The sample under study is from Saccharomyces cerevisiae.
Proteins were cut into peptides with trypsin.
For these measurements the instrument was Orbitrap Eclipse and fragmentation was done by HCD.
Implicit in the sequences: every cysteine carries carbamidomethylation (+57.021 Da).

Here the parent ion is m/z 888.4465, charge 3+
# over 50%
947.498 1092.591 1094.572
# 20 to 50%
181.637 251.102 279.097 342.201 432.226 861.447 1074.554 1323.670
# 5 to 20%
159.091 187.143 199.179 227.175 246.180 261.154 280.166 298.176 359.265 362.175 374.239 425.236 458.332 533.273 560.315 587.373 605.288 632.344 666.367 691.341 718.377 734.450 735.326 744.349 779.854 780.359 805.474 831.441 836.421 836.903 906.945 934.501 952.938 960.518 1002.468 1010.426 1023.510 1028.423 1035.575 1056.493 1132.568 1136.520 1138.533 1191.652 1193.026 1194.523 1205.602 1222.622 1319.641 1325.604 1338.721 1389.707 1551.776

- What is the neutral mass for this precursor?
  2662.318 Da, where the mass equals 3 times (m/z − 1.00728).

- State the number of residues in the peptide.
  25 residues long.

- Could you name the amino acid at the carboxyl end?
  Lysine, K.

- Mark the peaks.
  y10 at 1092.59 | internal-EVL at 342.20 | y11 at 1191.65 | y7 at 805.47 | b10-H2O at 1010.43 | y2 at 246.18 | b10 at 1028.42 | y9 at 1035.58 | y3 at 359.27 | b12-H2O at 1194.52 | y4 at 458.33 | a2 at 187.14 | y12 at 1338.72 | b3-CH4SO at 298.18 | y19-H2O++ at 960.52 | y6 at 734.45 | b13 at 1325.60 | y5 at 587.37 | b3 at 362.18

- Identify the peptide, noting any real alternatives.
  TIM(ox)YNSSGSAPSLFVGTEAFEVLVK
Confidence: 99%
Likely also present: LLGSYVENFDPNQLNVGIWSGDVK (3+, m/z 888.78): b2 at 227.18 | y6 at 691.34 | y8 at 861.45 | b9 at 1023.51 | y10 at 1074.55 | b10 at 1138.53